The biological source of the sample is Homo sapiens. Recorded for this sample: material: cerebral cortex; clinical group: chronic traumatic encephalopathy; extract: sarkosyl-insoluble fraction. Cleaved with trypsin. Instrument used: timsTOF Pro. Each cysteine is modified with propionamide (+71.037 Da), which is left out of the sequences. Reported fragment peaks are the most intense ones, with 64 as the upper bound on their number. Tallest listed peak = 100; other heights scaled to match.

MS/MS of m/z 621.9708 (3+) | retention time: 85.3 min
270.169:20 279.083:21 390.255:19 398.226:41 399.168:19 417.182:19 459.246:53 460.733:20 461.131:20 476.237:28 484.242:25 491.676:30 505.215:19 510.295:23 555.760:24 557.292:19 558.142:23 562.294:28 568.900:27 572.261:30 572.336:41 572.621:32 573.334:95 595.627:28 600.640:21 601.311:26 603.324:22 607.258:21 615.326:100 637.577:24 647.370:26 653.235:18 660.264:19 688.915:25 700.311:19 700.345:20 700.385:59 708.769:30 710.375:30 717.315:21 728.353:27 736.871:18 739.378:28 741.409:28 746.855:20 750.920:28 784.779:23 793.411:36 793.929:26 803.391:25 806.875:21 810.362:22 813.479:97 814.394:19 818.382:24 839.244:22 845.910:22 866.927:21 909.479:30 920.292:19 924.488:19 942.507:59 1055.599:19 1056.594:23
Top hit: MM[+15.9949]LDQCLELQLFHR
Est. probability: 0.75
Runners-up: M[+15.9949]MLDQCLELQLFHR (prob. 0.20)
Protein: Spectrin alpha chain, non-erythrocytic 1 (SPTAN1, Q13813) | Residues: 1439-1452 | Species: Homo sapiens
Assigned peaks, assuming the first:
m/z 459.246: y3
m/z 572.336: y4
m/z 700.385: y5
m/z 813.479: y6
m/z 942.507: y7
m/z 1055.599: y8
m/z 615.326: y9(2+)
m/z 736.871: y11(2+)
m/z 793.411: y12(2+)
m/z 866.927: y13(2+)
m/z 279.083: b2
m/z 728.353: y11-NH3(2+)
m/z 399.168: int(CLE-H2O)
m/z 417.182: int(CLE)
m/z 1056.594: y8 13C